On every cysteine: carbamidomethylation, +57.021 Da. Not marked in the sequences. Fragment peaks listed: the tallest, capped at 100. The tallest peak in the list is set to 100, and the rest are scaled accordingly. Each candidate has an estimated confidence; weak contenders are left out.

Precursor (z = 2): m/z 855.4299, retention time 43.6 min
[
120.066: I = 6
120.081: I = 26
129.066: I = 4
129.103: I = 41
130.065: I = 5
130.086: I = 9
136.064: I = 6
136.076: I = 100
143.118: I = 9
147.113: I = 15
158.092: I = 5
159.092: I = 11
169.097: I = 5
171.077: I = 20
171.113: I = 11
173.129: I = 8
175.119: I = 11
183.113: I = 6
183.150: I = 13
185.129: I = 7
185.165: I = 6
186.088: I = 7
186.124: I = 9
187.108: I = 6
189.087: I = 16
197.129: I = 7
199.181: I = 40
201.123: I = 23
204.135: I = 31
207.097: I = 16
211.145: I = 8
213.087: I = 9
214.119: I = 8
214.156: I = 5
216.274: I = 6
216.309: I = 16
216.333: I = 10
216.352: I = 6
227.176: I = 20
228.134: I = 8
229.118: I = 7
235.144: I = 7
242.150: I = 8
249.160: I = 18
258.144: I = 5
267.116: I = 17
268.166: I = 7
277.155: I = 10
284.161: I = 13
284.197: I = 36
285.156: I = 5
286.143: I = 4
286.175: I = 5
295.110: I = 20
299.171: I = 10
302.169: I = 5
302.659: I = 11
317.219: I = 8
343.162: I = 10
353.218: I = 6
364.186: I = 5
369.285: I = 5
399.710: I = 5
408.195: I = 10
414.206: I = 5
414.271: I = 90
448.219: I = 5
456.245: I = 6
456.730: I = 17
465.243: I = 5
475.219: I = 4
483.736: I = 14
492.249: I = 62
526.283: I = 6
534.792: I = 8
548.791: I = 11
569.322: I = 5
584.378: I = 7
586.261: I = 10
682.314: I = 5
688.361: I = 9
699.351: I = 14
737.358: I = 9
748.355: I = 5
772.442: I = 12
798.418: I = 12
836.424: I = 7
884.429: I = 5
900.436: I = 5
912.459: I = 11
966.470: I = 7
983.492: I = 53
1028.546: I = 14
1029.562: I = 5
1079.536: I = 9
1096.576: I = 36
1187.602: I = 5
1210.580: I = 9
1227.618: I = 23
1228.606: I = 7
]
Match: KNNNDIVNAIMYLST (confident)
Mods: none; Precursor error: -0.1 ppm; Backbone bonds with an ion: 9 of 14; Protein: Nascent polypeptide associated complex subunit (EmuJ_001007300, A0A068YCS1); Location: 194-208; Order not fixed by the main ion series: K1-D5, Y12-L13
Peak identities: imm. Y (136.076); b9^2+ (492.249); b9 (983.492); b10 (1096.576); b11 (1227.618); b8^2+ (456.730); y2-H2O (189.087); y2 (207.097); b6 (699.351); b9-NH3^2+ (483.736); b7 (798.418); b10^2+ (548.791); b8 (912.459); internal NAI (299.171); internal IMY (408.195); internal NDI (343.162); b5 (586.261); b11-NH3 (1210.580); b10-NH3 (1079.536); b9-NH3 (966.470); y1 (120.066); b8-NH3^2+ (448.219); b6-NH3 (682.314); internal VNA (285.156); b7^2+ (399.710); internal YLS (364.186); y3-H2O (302.169)

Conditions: Sampled organism(s): Echinococcus multilocularis. Recorded for this sample: material: metacestode vesicle tissue; method: nanoLC C18, Q Exactive, data-dependent label-free. The digest was prepared with trypsin. Peptides were fragmented with HCD.